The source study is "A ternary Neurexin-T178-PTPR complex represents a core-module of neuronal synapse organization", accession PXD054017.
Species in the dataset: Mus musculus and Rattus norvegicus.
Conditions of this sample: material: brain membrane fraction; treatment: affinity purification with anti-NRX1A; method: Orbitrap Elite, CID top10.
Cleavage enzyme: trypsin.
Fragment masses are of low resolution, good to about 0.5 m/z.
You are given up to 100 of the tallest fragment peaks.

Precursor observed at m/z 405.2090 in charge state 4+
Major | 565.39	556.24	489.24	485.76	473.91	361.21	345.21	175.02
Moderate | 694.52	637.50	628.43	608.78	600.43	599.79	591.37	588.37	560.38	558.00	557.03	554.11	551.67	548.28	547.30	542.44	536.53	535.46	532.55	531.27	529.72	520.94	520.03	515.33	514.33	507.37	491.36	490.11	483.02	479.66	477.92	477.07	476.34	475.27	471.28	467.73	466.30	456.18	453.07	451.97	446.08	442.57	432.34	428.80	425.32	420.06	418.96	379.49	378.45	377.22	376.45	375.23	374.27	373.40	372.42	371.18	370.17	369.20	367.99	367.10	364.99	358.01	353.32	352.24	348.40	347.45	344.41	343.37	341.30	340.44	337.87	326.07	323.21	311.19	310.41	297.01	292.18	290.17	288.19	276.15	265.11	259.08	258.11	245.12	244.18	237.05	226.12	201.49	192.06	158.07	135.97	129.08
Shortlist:
- YTRPQTHSSASGGIR - secure, 99%
Mods: none
Chemical formula: C67H108N24O23
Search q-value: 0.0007
From protein: Calmodulin-regulated spectrin-associated protein 2 (Camsap2, Q8C1B1)
Location: 373-387
What each peak is: y1 = 175.02 | b2 = 265.11 | y2 = 288.19 | y3 = 345.21 | y14+++ = 485.76 | y5 = 489.24 | y5 M+1 = 490.11 | b10-H2O++ = 556.24 | y6 = 560.38 | b10++ = 565.39 | b12++ = 637.50